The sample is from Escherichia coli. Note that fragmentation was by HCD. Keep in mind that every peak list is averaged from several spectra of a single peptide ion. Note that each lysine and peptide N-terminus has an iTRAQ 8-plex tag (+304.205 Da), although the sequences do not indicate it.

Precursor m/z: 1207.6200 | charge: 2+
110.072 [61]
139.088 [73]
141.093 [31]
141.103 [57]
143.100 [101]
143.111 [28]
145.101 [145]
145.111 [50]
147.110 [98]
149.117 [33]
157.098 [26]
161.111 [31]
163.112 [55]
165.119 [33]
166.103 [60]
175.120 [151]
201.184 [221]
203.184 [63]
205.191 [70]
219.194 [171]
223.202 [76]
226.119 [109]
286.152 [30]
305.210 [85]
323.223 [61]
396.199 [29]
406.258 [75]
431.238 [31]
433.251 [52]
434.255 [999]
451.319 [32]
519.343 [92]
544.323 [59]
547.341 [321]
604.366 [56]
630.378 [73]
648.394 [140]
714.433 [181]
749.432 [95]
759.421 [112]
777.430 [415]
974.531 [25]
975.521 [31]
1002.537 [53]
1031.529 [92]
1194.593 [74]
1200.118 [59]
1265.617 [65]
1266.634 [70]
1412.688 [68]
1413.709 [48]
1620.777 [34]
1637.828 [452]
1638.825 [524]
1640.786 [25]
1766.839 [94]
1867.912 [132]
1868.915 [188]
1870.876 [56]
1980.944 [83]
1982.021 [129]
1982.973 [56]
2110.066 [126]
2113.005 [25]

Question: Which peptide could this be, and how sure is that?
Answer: EITEPQFAYGMEGLLQQR
Confidence: 0.99
Runners-up: none found

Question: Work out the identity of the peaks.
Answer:
175.120  y1
226.119  internal-PQ
286.152  y2-NH3
305.210  cleaved tag
406.258  a1
431.238  y3
434.255  b1
519.343  a2
544.323  y4
547.341  b2
630.378  b3-H2O
648.394  b3
714.433  y6
749.432  a4
759.421  b4-H2O
777.430  b4
974.531  y8
1002.537  b6
1031.529  y9
1194.593  y10
1265.617  y11
1266.634  y11 M+1
1412.688  y12
1413.709  y12 M+1
1620.777  y14-NH3
1637.828  y14
1638.825  y14 M+1
1766.839  y15
1867.912  y16
1868.915  y16 M+1
1870.876  b14
1980.944  y17

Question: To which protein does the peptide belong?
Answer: Glycogen synthase (glgA, P0A6U8), residues 218 to 235.